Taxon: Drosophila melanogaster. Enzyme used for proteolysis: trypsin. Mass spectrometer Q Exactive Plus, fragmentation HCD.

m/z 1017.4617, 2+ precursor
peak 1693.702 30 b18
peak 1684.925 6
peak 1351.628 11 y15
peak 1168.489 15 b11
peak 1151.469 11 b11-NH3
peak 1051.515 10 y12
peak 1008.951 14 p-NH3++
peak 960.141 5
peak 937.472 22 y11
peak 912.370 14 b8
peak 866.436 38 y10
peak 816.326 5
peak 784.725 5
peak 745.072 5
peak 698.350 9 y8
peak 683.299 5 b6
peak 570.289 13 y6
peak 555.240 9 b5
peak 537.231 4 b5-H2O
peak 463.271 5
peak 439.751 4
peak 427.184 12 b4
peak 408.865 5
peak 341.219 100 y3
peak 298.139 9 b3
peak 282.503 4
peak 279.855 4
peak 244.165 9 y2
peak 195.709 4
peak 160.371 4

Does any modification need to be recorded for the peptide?
No modification to report.

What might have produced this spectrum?
PEAEQQNDANAPAGAGGDPPK, probability 0.99

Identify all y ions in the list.
y2, y3, y6, y8, y10, y11, y12 and y15.

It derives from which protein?
Valine--tRNA ligase (ValRS, A0A0B4KF06), residues 2 to 22; it is shared, with other genes numbering 1.